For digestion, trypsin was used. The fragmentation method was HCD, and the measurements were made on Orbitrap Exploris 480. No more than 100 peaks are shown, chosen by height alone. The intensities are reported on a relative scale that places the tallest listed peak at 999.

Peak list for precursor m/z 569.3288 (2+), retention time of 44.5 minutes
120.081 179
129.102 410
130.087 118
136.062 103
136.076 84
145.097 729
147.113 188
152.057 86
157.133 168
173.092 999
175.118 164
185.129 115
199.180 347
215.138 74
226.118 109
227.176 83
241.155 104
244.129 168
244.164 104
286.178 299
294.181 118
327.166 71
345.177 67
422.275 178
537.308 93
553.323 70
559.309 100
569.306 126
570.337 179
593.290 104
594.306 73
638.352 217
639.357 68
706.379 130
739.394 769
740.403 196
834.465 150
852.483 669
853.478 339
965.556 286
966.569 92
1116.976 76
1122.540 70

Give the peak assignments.
120.08 immonium F, 129.10 y1-H2O, 130.09 y1-NH3, 145.10 a2, 147.11 y1, 157.13 AI-CO internal, 173.09 b2, 185.13 AI internal, 199.18 IL-CO internal, 215.14 LT internal, 227.18 IL internal, 244.13 DK internal, 286.18 b3, 294.18 y2, 327.17 TDK-H2O internal, 345.18 TDK internal, 422.28 y3, 537.31 y4, 638.35 y5, 639.36 y5 M+1, 739.39 y6, 740.40 y6 M+1, 834.47 y7-H2O, 852.48 y7, 965.56 y8

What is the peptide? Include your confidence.
TAILTTDKFK - 0.99

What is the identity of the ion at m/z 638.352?
The ion y5 accounts for m/z 638.352: the last 5 residues (TDKFK), charge 1+.

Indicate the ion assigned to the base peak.
The ion observed at m/z 173.092 is b2. It represents the first 2 residues (TA), charge 1+.

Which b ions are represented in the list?
b2 and b3.

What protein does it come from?
Beta sliding clamp (dnaN, Q1LSI8), residues 275 to 284.